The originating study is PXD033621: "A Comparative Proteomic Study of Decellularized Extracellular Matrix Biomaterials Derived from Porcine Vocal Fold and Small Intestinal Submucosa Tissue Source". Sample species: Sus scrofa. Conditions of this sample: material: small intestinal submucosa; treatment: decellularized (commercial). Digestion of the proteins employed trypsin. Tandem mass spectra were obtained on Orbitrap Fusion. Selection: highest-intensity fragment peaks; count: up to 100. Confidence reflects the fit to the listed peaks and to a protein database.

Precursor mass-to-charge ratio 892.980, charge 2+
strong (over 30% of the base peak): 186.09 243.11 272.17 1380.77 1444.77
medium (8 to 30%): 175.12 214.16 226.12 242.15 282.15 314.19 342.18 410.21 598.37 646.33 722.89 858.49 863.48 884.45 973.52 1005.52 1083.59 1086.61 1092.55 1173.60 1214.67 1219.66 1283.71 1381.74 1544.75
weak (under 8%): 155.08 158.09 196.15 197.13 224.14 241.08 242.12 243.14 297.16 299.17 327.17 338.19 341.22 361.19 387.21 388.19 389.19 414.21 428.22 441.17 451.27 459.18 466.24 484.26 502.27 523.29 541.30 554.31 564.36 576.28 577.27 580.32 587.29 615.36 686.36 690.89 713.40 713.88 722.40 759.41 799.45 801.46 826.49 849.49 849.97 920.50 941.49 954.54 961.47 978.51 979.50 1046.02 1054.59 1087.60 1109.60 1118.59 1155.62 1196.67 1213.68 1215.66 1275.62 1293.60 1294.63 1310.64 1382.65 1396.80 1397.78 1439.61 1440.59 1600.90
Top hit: SPGFLSIEQLDTRPPK
Estimated probability: 99%
Formula: C80H129N21O25; Monoisotopic mass: 1783.9468 Da; Intensity explained: 21%; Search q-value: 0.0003; Order not fixed by the main ion series: T12-R13, P14-K16
Annotation: 341.22 [y3]; 598.37 [y5]; 713.40 [y6]; 826.49 [y7]; 954.54 [y8]; 1083.59 [y9]; 1196.67 [y10]; 1283.71 [y11]; 1396.80 [y12]; 1600.90 [y14]; 849.49 [y15^2]; 242.12 [b3]; 389.19 [b4]; 502.27 [b5]; 1444.77 [b13]; 722.89 [b13^2]; 484.26 [b5-18]; 941.49 [b9-18]; 713.88 [b13-18^2]; 361.19 [a4]
Probably co-isolated: NAGVPQTLM(ox)VITSADPR, charge 2, m/z 893.46; its peaks: 175.12 [y1]; 186.09 [b2]; 243.11 [b3]; 272.17 [y2]; 342.18 [b4]; 387.21 [y3]; 646.33 [y6]; 759.41 [y7]; 858.49 [y8]; 1005.52 [y9]; 1219.66 [y11]